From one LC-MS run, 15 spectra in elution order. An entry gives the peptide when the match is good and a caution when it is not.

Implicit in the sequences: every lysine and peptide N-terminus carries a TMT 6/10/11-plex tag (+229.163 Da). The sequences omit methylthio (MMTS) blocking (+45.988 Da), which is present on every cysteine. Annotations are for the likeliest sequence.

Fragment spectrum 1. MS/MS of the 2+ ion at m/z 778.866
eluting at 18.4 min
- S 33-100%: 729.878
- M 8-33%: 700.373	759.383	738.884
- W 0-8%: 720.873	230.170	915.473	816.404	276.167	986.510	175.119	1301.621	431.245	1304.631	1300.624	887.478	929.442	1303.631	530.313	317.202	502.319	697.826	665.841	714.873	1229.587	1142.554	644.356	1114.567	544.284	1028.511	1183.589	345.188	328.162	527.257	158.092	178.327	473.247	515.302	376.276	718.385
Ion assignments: 175.119 -> y1 +R, 276.167 -> y2 +T, 317.202 -> b1 +S, 431.245 -> b2 +N, 530.313 -> b3 +V, 644.356 -> b4 +N, 759.383 -> b5 +D, 816.404 -> b6 +G, 915.473 -> b7 +V, 986.510 -> b8 +A, 1114.567 -> b9 +Q, 158.092 -> y1-NH3, 345.188 -> y3-H3PO4, 473.247 -> y4-H3PO4, 544.284 -> y5-H3PO4, 700.373 -> y7-H3PO4, 929.442 -> y9-H3PO4, 1028.511 -> y10-H3PO4, 1142.554 -> y11-H3PO4, 1183.589 -> b10-H3PO4, 502.319 -> a3, 887.478 -> a7, 729.878 -> precursor-H3PO4²⁺, 328.162 -> int(NVN), 230.170 -> whole tag
Best hit: SNVNDGVAQS[Phospho]TR
Conf.: 98%
Alternative assignments: none
Mods: phosphorylation on S10
Monoisotopic mass: 1555.7195 Da
Matched intensity: 81%

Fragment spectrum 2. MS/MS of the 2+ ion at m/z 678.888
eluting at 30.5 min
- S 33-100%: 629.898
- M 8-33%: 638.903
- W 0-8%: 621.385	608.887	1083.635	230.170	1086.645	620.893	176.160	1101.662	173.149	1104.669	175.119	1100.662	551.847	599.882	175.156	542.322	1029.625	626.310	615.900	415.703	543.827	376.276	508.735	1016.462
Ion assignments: 175.119 -> y1 +R, 629.898 -> precursor-H3PO4²⁺, 230.170 -> whole tag
Best hit: S[Phospho]LSKVER
Conf.: 40%
Alternative assignments: SLS[Phospho]KVER (15%); none of these (45%)
The site of the modification is ambiguous.

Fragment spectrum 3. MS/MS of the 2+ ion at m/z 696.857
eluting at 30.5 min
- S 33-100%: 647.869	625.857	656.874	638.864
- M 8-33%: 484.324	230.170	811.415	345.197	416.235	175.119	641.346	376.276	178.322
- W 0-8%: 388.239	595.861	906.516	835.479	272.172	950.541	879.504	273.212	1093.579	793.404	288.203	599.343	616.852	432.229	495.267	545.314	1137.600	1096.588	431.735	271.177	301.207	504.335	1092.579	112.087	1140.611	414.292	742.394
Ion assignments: 175.119 -> y1 +R, 288.203 -> y2 +L, 484.324 -> y4 +PV, 345.197 -> b1 +D, 416.235 -> b2 +A, 641.346 -> b4 +PQ, 742.394 -> b5 +T, 271.177 -> y2-NH3, 879.504 -> y8-H3PO4, 950.541 -> y9-H3PO4, 811.415 -> b6-H3PO4, 388.239 -> a2, 647.869 -> precursor-H3PO4²⁺, 112.087 -> Imm-R-NH3, 230.170 -> whole tag
Best hit: DAPQTS[Phospho]PVLR
Conf.: 99%
Alternative assignments: none
Mods: phosphorylation on S6
Monoisotopic mass: 1391.7013 Da
Matched intensity: 47%

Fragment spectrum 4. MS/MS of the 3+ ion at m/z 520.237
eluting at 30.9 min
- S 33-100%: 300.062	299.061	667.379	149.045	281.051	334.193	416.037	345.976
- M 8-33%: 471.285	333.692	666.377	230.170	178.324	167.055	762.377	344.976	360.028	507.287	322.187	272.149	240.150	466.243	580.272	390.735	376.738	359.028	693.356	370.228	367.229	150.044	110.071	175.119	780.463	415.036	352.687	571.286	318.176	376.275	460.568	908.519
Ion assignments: 175.119 -> y1 +R, 322.187 -> y2 +F, 580.272 -> y4 +EE, 693.356 -> y5 +I, 571.286 -> b3 +GM[Oxidation]H, 762.377 -> y6-H3PO4, 370.228 -> b2-CH4SO, 507.287 -> b3-CH4SO, 110.071 -> Imm-H, 230.170 -> whole tag
Best hit: GM[Oxidation]HQS[Phospho]IEEFR
Conf.: 90%
Alternative assignments: none
Mods: oxidation on M2 and phosphorylation on S5
Monoisotopic mass: 1557.6850 Da
Matched intensity: 17%

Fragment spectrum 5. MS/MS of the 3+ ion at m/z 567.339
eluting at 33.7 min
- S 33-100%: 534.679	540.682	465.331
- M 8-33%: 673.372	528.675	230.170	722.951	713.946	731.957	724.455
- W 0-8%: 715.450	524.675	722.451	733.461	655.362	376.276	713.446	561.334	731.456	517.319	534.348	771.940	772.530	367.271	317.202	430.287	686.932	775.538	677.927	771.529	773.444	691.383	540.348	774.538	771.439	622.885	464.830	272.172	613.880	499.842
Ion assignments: 376.276 -> y1 +K, 367.271 -> y2²⁺ +K, 465.331 -> y4²⁺ +PV, 317.202 -> b1 +S, 430.287 -> b2 +L, 517.319 -> b3 +S, 499.842 -> y5-H3PO4²⁺, 673.372 -> b5-H3PO4, 613.880 -> b8-H3PO4²⁺, 534.679 -> precursor-H3PO4³⁺, 561.334 -> precursor-H2O³⁺, 230.170 -> whole tag
Best hit: SLSSS[Phospho]PVKK
Conf.: 95%
Alternative assignments: none
Mods: phosphorylation on S5
Monoisotopic mass: 1698.9890 Da
Matched intensity: 50%

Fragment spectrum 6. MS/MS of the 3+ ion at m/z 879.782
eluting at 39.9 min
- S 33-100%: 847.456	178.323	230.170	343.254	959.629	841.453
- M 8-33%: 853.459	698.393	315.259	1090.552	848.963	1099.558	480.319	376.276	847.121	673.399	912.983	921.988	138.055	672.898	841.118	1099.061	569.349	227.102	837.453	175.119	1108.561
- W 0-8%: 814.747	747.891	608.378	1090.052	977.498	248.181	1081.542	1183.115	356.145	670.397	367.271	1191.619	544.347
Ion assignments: 376.276 -> y1 +K, 367.271 -> y2²⁺ +K, 959.629 -> y4 +PE, 480.319 -> y4²⁺, 544.347 -> y5²⁺ +Q, 608.378 -> y6²⁺ +Q, 672.898 -> y7²⁺ +E, 343.254 -> b1 +L, 569.349 -> b3 +PE, 698.393 -> b4 +E, 1099.061 -> y15-H3PO4²⁺, 315.259 -> a1, 670.397 -> a4, 847.121 -> precursor-H3PO4³⁺, 356.145 -> int(PEE), 230.170 -> whole tag, 673.399 -> y7²⁺ iso1, 1099.558 -> y15-H3PO4²⁺ iso1
Best hit: LPEEPS[Phospho]SEDEQQPEKK
Conf.: 55%
Alternative assignments: LPEEPSS[Phospho]EDEQQPEKK (45%)
The site of the modification is ambiguous.

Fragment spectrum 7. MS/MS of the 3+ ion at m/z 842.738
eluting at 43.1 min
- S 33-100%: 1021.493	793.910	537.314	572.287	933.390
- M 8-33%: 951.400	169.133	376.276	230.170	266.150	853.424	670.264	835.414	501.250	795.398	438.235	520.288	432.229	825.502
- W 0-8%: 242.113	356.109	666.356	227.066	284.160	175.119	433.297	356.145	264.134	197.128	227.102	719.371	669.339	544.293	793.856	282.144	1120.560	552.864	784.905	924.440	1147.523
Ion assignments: 175.119 -> y1 +R, 537.314 -> y5, 666.356 -> y6 +E, 795.398 -> y7 +E, 924.440 -> y8 +E, 1021.493 -> y9 +P, 1120.560 -> y10 +V, 432.229 -> b2 +SD, 670.264 -> b4 +S[Phospho]A, 951.400 -> b7 +PPS, 1147.523 -> b9 +PV, 520.288 -> y5-NH3, 501.250 -> b3-H3PO4, 572.287 -> b4-H3PO4, 669.339 -> b5-H3PO4, 853.424 -> b7-H3PO4, 933.390 -> b7-H2O, 169.133 -> int(PV-CO), 197.128 -> int(PV), 227.102 -> int(PE), 264.134 -> int(PPS-H2O), 266.150 -> int(APP), 282.144 -> int(PPS), 284.160 -> int(SPV), 356.145 -> int(PEE), 230.170 -> whole tag
Best hit: SDS[Phospho]APPSPVSATVPEEEPPAPR
Conf.: 95%
Alternative assignments: none
Mods: phosphorylation on S3
Monoisotopic mass: 2525.1890 Da
Matched intensity: 72%

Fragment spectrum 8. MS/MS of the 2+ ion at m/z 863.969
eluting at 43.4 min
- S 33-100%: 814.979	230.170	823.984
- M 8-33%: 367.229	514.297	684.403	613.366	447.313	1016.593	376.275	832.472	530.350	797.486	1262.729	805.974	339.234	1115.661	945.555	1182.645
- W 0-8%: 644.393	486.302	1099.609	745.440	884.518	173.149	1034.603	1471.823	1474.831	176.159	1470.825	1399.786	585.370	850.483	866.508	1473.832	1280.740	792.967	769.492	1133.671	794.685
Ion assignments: 376.275 -> y1 +K, 447.313 -> y2 +A, 367.229 -> b1 +H, 514.297 -> b2 +F, 613.366 -> b3 +V, 684.403 -> b4 +A, 797.486 -> b5 +L, 884.518 -> b6 +S, 1099.609 -> b8 +TN, 530.350 -> y3-H3PO4, 644.393 -> y4-H3PO4, 745.440 -> y5-H3PO4, 832.472 -> y6-H3PO4, 945.555 -> y7-H3PO4, 1016.593 -> y8-H3PO4, 1115.661 -> y9-H3PO4, 1262.729 -> y10-H3PO4, 866.508 -> b6-H2O, 1182.645 -> b9-H3PO4, 339.234 -> a1, 486.302 -> a2, 585.370 -> a3, 769.492 -> a5, 814.979 -> precursor-H3PO4²⁺, 230.170 -> whole tag
Best hit: HFVALSTNT[Phospho]AK
Conf.: 99%
Alternative assignments: none
Mods: phosphorylation on T9
Monoisotopic mass: 1725.9221 Da
Matched intensity: 82%

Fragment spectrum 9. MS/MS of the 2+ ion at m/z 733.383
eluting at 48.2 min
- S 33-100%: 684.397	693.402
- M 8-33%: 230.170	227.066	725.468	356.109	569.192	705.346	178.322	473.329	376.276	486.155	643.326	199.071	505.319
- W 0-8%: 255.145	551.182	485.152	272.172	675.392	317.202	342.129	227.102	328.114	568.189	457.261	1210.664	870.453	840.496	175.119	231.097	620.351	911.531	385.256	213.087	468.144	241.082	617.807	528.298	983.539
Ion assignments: 175.119 -> y1 +R, 272.172 -> y2 +P, 385.256 -> y3 +L, 725.468 -> y6 +NLI, 840.496 -> y7 +D, 911.531 -> y8 +A, 317.202 -> b1 +S, 255.145 -> y2-NH3, 457.261 -> b3-H3PO4, 528.298 -> b4-H3PO4, 643.326 -> b5-H3PO4, 870.453 -> b7-H3PO4, 983.539 -> b8-H3PO4, 684.397 -> precursor-H3PO4²⁺, 230.170 -> whole tag
Best hit: SAS[Phospho]ADNLILPR
Conf.: 95%
Alternative assignments: none
Mods: phosphorylation on S3
Monoisotopic mass: 1464.7540 Da
Matched intensity: 44%

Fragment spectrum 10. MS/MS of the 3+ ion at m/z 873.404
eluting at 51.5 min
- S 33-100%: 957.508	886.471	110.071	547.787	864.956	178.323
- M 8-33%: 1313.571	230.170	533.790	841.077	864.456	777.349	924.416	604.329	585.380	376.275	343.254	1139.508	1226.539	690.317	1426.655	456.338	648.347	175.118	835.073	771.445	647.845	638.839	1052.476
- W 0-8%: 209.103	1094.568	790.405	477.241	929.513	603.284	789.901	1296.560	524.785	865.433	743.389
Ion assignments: 175.118 -> y1 +R, 477.241 -> y4 +QSS, 343.254 -> b1 +L, 456.338 -> b2 +L, 585.380 -> b3 +E, 771.445 -> b5 +GE, 886.471 -> b6 +D, 957.508 -> b7 +A, 1094.568 -> b8 +H, 547.787 -> b8²⁺, 604.329 -> b9²⁺ +L, 647.845 -> b10²⁺ +S, 603.284 -> y6-H3PO4, 690.317 -> y7-H3PO4, 777.349 -> y8-H3PO4, 924.416 -> y9-H3PO4, 1052.476 -> y10-H3PO4, 1139.508 -> y11-H3PO4, 1226.539 -> y12-H3PO4, 1313.571 -> y13-H3PO4, 1426.655 -> y14-H3PO4, 638.839 -> b10-H2O²⁺, 789.901 -> b13-H2O²⁺, 929.513 -> a7, 209.103 -> int(AH), 110.071 -> Imm-H, 230.170 -> whole tag, 648.347 -> b10²⁺ iso1, 790.405 -> b13-H2O²⁺ iso1
Best hit: LLEGEDAHLSSSQFSSGS[Phospho]QSSR
Conf.: 75%
Alternative assignments: LLEGEDAHLSSSQFSS[Phospho]GSQSSR (10%); LLEGEDAHLSSSQFSSGSQS[Phospho]SR (5%); LLEGEDAHLSSSQFSSGSQSS[Phospho]R (5%)
The site of the modification is ambiguous.

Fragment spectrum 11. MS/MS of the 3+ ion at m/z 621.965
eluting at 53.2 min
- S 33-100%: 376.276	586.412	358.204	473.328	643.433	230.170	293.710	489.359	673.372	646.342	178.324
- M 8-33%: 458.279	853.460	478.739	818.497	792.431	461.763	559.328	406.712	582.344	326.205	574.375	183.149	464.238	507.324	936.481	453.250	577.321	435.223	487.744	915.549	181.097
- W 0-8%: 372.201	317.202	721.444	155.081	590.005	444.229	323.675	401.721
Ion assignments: 376.276 -> y1 +K, 489.359 -> y2 +I, 586.412 -> y3 +P, 293.710 -> y3²⁺, 643.433 -> y4 +G, 792.431 -> y5 +C, 936.481 -> y7 +GS, 317.202 -> b1 +S, 464.238 -> b2 +M[Oxidation], 577.321 -> b3 +L, 646.342 -> b4-H3PO4, 155.081 -> int(GP), 230.170 -> whole tag
Best hit: SM[Oxidation]LS[Phospho]PSGSCGPIK
Conf.: 99%
Alternative assignments: none
Mods: oxidation on M2 and phosphorylation on S4
Monoisotopic mass: 1862.8747 Da
Matched intensity: 47%

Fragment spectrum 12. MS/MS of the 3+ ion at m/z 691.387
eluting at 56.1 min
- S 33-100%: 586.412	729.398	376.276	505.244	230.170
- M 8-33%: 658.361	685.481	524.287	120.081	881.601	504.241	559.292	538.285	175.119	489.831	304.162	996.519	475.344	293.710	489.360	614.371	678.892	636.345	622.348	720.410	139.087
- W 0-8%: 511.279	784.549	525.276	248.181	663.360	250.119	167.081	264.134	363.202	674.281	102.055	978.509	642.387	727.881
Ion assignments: 376.276 -> y1 +K, 489.360 -> y2 +L, 586.412 -> y3 +P, 293.710 -> y3²⁺, 685.481 -> y4 +V, 784.549 -> y5 +V, 881.601 -> y6 +P, 489.831 -> y7²⁺ +P, 559.292 -> b3 +EAE, 658.361 -> b4 +V, 729.398 -> b5 +A, 996.519 -> b8-H3PO4, 102.055 -> Imm-E, 230.170 -> whole tag
Best hit: EAEVAPTS[Phospho]PPVVPLK
Conf.: 75%
Alternative assignments: EAEVAPT[Phospho]SPPVVPLK (20%)
The site of the modification is ambiguous.

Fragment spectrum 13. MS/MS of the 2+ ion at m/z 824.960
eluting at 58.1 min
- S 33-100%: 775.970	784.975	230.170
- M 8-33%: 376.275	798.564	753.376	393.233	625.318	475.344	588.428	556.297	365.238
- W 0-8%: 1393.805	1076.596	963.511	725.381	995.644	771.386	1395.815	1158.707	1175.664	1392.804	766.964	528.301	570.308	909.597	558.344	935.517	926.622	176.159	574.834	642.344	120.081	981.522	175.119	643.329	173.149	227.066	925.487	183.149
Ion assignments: 376.275 -> y1 +K, 475.344 -> y2 +V, 588.428 -> y3 +L, 798.564 -> y5 +PI, 926.622 -> y6 +Q, 393.233 -> b1 +Y, 556.297 -> b2 +Y, 909.597 -> y6-NH3, 995.644 -> y7-H3PO4, 1158.707 -> y8-H3PO4, 625.318 -> b3-H3PO4, 753.376 -> b4-H3PO4, 963.511 -> b6-H3PO4, 1076.596 -> b7-H3PO4, 1175.664 -> b8-H3PO4, 365.238 -> a1, 528.301 -> a2, 775.970 -> precursor-H3PO4²⁺, 230.170 -> whole tag
Best hit: YYS[Phospho]QPILVK
Conf.: 99%
Alternative assignments: none
Mods: phosphorylation on S3
Monoisotopic mass: 1647.9043 Da
Matched intensity: 75%

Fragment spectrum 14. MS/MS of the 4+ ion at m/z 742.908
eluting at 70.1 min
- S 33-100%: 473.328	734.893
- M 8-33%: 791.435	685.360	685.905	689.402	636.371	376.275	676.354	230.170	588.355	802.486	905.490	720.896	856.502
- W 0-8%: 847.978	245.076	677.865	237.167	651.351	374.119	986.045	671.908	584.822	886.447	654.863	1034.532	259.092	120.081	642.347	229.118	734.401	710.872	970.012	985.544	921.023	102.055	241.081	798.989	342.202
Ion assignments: 376.275 -> y1 +K, 473.328 -> y2 +P, 237.167 -> y2²⁺, 588.355 -> y3 +D, 689.402 -> y4 +T, 802.486 -> y5 +L, 584.822 -> b6²⁺, 685.360 -> b8²⁺ +SN, 734.893 -> b9²⁺ +V, 791.435 -> b10²⁺ +L, 847.978 -> b11²⁺ +L, 905.490 -> b12²⁺ +D, 970.012 -> b13²⁺ +E, 1034.532 -> b14²⁺ +E, 636.371 -> b8-H3PO4²⁺, 676.354 -> b8-H2O²⁺, 685.905 -> b9-H3PO4²⁺, 798.989 -> b11-H3PO4²⁺, 856.502 -> b12-H3PO4²⁺, 921.023 -> b13-H3PO4²⁺, 985.544 -> b14-H3PO4²⁺, 229.118 -> int(LD), 241.081 -> int(EE-H2O), 245.076 -> int(DE), 259.092 -> int(EE), 342.202 -> int(LLD), 374.119 -> int(DEE), 102.055 -> Imm-E, 230.170 -> whole tag, 986.045 -> b14-H3PO4²⁺ iso1
Best hit: KVSVS[Phospho]ESNVLLDEEVLTDPK
Conf.: 50%
Alternative assignments: KVS[Phospho]VSESNVLLDEEVLTDPK (40%); KVSVSES[Phospho]NVLLDEEVLTDPK (5%)
The site of the modification is ambiguous.

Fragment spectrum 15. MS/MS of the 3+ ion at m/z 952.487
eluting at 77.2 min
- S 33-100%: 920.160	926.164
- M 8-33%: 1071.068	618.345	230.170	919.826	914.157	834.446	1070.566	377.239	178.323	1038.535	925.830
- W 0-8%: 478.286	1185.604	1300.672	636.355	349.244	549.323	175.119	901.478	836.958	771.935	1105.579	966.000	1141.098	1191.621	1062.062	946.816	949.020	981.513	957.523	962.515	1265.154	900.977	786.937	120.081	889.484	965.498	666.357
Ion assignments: 175.119 -> y1 +R, 666.357 -> y6, 834.446 -> y8 +PA, 981.513 -> y9 +F, 1038.535 -> y10 +G, 1185.604 -> y11 +F, 771.935 -> y12²⁺ +K, 900.977 -> y14²⁺ +EE, 965.498 -> y15²⁺ +E, 1070.566 -> y17²⁺ +PL, 377.239 -> b1 +F, 478.286 -> b2 +T, 549.323 -> b3 +A, 1062.062 -> y17-NH3²⁺, 618.345 -> b4-H3PO4, 957.523 -> b7-H3PO4, 786.937 -> b10-H3PO4²⁺, 962.515 -> b13-H3PO4²⁺, 349.244 -> a1, 919.826 -> precursor-H3PO4³⁺, 946.816 -> precursor-NH3³⁺, 120.081 -> Imm-F, 230.170 -> whole tag, 901.478 -> y14²⁺ iso1, 966.000 -> y15²⁺ iso1, 1071.068 -> y17²⁺ iso1
Best hit: FTAS[Phospho]PLEEEKFGFPAFSGISR
Conf.: 99%
Alternative assignments: none
Mods: phosphorylation on S4
Monoisotopic mass: 2854.4348 Da
Matched intensity: 50%

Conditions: Derived from Mus musculus. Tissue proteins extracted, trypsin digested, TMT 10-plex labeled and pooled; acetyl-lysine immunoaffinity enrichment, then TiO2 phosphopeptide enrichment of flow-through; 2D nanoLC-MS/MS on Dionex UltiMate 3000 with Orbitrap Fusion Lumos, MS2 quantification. Recorded for this sample: strain: C57BL/6J; material: quadriceps muscle; extract: TiO2 phosphopeptide enrichment (acetyl-lysine flow-through); sex: male; mixed groups: young, aged, aged + Corylin, pooled reference. Digested with trypsin. These spectra were measured on Orbitrap Fusion Lumos.